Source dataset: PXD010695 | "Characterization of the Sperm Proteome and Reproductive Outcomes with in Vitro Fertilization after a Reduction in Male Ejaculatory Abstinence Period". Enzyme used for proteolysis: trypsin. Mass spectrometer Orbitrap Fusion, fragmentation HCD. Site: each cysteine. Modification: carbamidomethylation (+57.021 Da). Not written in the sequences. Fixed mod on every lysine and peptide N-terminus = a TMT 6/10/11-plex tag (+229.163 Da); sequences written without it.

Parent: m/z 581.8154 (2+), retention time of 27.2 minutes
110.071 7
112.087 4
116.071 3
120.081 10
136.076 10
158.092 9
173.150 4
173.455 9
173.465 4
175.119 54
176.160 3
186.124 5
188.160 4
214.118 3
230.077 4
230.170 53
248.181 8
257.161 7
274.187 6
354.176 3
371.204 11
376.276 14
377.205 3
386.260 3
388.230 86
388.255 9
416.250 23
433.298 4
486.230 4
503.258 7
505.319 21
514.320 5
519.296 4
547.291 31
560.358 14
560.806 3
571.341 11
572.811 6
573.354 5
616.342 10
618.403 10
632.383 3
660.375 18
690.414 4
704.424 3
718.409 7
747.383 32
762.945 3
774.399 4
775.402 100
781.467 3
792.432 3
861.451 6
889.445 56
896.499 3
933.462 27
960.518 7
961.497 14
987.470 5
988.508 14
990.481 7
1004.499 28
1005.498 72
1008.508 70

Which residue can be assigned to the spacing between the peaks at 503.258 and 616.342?
Measured gap 113.084 versus residue mass 113.084: a match to leucine or isoleucine (L/I).

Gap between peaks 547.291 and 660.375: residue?
The spacing comes out at 113.084. That corresponds to leucine or isoleucine (L/I), residue mass 113.084.

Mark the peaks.
175.119 -> y1 +R, 274.187 -> y2 +V, 388.230 -> y3 +N, 503.258 -> y4 +D, 616.342 -> y5 +L, 747.383 -> y6 +M, 416.250 -> b1 +W, 547.291 -> b2 +M, 660.375 -> b3 +L, 775.402 -> b4 +D, 889.445 -> b5 +N, 988.508 -> b6 +V, 158.092 -> y1-17, 257.161 -> y2-17, 371.204 -> y3-17, 486.230 -> y4-17, 388.255 -> a1, 519.296 -> a2, 632.383 -> a3, 861.451 -> a5, 960.518 -> a6, 572.811 -> precursor-18^2+, 186.124 -> internal NV-28, 214.118 -> internal NV, 230.077 -> internal DN, 112.087 -> imm. R-17, 230.170 -> cleaved tag

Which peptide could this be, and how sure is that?
WMLDNVR
Estimated confidence: near certain, 99%

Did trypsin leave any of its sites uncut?
None present.